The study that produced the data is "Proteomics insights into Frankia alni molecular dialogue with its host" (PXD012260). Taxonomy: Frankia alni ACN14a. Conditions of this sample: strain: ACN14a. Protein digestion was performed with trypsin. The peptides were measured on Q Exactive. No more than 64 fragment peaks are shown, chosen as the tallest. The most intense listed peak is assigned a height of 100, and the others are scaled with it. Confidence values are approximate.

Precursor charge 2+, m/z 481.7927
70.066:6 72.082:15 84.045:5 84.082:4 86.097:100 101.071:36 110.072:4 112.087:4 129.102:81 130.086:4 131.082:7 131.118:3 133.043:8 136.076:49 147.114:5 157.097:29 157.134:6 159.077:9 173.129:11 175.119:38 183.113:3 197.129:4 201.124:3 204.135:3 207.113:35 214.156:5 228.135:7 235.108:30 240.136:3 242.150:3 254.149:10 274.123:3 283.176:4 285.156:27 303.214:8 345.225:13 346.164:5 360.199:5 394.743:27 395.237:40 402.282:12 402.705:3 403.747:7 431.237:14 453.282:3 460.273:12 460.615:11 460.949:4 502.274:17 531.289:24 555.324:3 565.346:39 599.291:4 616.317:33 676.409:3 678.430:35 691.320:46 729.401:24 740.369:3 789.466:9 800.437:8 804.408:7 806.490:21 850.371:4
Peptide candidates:
* GVQLYVKR, 99%
Modifications: none | Elemental formula: C44H75N13O11 | Theoretical neutral mass: 961.5709 Da | Error: -0.1 ppm | Share of listed intensity explained: 58% | Bond coverage: 7 of 7 | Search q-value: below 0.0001 | Protein: Chaperone protein HtpG (htpG, Q0RIP0) | Protein positions: 312-319 | Species: Frankia alni | Stretches of unproven order: none
Peak annotations: imm V = 72.08 | imm Q-NH3 = 84.05 | imm K-NH3 = 84.08 | imm L/I = 86.10 | imm Q = 101.07 | imm R-NH3 = 112.09 | a2 = 129.10 | imm Y = 136.08 | b2 = 157.10 | y1 = 175.12 | internal QL-CO = 214.16 | internal VQ = 228.14 | internal QL = 242.15 | y4 2+ = 283.18 | b3 = 285.16 | y2 = 303.21 | y6-NH3 2+ = 395.24 | y3 = 402.28 | y6 2+ = 403.75 | y7 2+ = 453.28 | y4 = 565.35 | y5 = 678.43 | y6-NH3 = 789.47 | y6 = 806.49
Probable co-eluting peptide: YALNAANAR (2+), giving b2 = 235.11 | y3 = 360.20 | y4 = 431.24 | y5 = 502.27 | y6 = 616.32 | y7 = 729.40 | y8 = 800.44